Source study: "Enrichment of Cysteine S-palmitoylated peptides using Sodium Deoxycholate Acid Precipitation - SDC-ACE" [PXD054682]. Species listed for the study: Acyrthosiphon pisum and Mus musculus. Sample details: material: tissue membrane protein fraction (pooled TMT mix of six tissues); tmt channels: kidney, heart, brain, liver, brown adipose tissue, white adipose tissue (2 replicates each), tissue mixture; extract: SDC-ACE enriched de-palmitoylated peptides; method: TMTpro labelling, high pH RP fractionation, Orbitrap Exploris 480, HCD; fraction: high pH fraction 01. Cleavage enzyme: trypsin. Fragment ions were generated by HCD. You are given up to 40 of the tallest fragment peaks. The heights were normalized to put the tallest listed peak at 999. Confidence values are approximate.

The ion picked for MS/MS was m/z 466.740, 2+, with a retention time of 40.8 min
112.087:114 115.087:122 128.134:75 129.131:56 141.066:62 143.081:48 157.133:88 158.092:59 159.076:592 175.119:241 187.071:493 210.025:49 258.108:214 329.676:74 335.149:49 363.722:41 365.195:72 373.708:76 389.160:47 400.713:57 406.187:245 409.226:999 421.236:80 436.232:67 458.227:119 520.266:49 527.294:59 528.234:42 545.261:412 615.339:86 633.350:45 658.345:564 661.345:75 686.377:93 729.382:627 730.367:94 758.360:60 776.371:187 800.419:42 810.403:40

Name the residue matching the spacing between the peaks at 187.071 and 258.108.
The gap is 71.037, which matches alanine (A), residue mass 71.037.

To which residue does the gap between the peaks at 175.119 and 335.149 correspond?
It works out to 160.030, which fits cysteine (C) with carbamidomethylation (residue mass 160.031).

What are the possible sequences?
DAALRAC[+57.0215]R
How sure: 0.99

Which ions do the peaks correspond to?
112.087 -> imm R-17 | 115.087 -> AA-28 internal | 143.081 -> AA internal | 158.092 -> y1-17 | 159.076 -> a2 | 175.119 -> y1 | 187.071 -> b2 | 258.108 -> b3 | 329.676 -> y5-17(2+) | 335.149 -> y2 | 365.195 -> y6-17(2+) | 373.708 -> y6(2+) | 389.160 -> y3-17 | 400.713 -> y7-17(2+) | 406.187 -> y3 | 409.226 -> y7(2+) | 458.227 -> precursor-17(2+) | 527.294 -> b5 | 545.261 -> y4-17 | 658.345 -> y5-17 | 729.382 -> y6-17 | 730.367 -> a7 | 758.360 -> b7 | 800.419 -> y7-17

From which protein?
Cytochrome c oxidase subunit 5A, mitochondrial (Cox5a, P12787, Mus musculus), residues 86 to 93.